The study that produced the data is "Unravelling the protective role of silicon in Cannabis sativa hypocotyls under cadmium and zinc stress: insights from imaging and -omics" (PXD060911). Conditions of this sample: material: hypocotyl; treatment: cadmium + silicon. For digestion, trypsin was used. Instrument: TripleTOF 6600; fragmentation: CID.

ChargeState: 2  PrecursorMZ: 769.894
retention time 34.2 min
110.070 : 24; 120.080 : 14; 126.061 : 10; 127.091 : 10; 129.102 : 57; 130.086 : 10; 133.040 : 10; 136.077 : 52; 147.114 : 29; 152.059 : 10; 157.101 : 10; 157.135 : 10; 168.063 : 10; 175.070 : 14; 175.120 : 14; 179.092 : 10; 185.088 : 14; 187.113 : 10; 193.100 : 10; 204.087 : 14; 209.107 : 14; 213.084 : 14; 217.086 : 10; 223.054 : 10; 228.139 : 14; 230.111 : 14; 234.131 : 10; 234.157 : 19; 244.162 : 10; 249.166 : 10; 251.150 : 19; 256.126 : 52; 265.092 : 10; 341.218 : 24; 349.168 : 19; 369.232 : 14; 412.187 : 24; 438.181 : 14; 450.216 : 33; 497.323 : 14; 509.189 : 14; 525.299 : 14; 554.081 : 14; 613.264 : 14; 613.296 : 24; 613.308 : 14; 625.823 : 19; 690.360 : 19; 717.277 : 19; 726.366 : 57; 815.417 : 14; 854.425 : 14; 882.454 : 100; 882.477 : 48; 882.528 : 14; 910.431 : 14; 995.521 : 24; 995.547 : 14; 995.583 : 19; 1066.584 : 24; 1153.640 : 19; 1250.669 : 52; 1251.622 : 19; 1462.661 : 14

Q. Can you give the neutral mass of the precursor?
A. Neutral mass = 2 × (m/z − 1.00728) = 1537.773 Da.

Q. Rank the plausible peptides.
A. SSNPSAIGVIYTDSK (99%)

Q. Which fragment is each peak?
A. 129.102 y1-H2O, 130.086 y1-NH3, 136.077 imm(Y), 147.114 y1, 175.070 b2, 341.218 int(AIGV), 349.168 y3, 450.216 y4, 525.299 int(PSAIGV), 625.823 y12++, 726.366 y6, 882.454 y8, 995.547 y9, 1066.584 y10, 1250.669 y12